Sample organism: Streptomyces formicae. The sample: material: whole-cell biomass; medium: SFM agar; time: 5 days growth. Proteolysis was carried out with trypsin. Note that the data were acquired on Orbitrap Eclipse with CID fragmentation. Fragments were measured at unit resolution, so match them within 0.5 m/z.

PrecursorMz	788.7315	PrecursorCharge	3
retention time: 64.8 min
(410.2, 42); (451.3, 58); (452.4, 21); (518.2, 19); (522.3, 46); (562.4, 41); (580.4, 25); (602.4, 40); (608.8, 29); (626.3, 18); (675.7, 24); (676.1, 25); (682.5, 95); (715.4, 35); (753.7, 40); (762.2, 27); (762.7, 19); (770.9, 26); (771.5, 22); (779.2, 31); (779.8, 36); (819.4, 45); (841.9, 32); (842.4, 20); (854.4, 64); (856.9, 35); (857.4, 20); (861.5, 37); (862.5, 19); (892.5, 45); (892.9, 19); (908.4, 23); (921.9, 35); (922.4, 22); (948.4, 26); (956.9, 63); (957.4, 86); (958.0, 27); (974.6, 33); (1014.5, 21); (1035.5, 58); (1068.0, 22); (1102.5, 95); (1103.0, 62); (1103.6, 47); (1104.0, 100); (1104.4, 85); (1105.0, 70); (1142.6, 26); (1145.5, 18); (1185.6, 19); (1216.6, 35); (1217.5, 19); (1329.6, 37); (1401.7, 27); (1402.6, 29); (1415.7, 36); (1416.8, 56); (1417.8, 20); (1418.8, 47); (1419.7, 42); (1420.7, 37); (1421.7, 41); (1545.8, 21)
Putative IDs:
1. [+304.2071]-FGESEYQAISEHC[+57.0215]AK[+304.2071]: almost certain
Chemical formula: C91[13C]14H160N22[15N]4O33S
Intensity explained: 32%
Backbone bonds with an ion: 10 of 14
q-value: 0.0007
Taxon: Streptomyces formicae
Neutral mass: 2363.173 Da
Termini: one end was not made by the enzyme
Stretches of unproven order: G2-E5, Y6-Q7
Identified fragments: y3 682.5, b5 854.4, y14^2 956.9, y1 451.3, y6 1035.5, b10 1416.8, y2 522.3, y4 819.4, b9 1329.6, b13^2 921.9, b8 1216.6, b12^2 841.9, b8^2 608.8, y5 or b14-H2O^2 948.4, b11 1545.8, b10 M+1 1417.8, y6^2 518.2, b8 M+1 1217.5, b7 1145.5